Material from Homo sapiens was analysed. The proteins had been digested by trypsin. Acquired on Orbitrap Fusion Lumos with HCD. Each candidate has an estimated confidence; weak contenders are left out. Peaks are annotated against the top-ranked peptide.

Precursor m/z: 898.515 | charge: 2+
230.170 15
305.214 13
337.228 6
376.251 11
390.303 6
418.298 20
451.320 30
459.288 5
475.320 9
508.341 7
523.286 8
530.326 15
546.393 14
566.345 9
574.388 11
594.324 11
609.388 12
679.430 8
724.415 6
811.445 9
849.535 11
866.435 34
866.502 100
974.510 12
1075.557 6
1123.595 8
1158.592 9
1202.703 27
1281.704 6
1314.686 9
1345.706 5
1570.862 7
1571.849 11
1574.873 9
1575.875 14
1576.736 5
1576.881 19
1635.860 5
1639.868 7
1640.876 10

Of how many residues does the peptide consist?
The peptide is 11 residues long.

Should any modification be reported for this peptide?
Yes, the peptide carries a TMTpro tag on the N-terminus, oxidation on M2 and a TMTpro tag on K11.

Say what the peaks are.
mz,ion
451.32,y1
566.35,y2
679.43,y3
849.54,y5
1202.70,y8
376.25,b1
523.29,b2
594.32,b3
1345.71,b10
459.29,b2-CH4SO
530.33,b3-CH4SO
1281.70,b10-CH4SO
305.21,intact tag

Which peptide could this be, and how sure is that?
(+304.21)-AM(+15.99)APQQGLLDK(+304.21)
Match probability: 0.99
Likely co-fragmented peptide: (+304.21)-LGVM(+15.99)TYSDTGK(+304.21) (2+, m/z 898.49): b2 475.32, y2 508.34, b3 574.39, y3 609.39, y4 724.42, y5 811.45, y6 974.51, y7 1075.56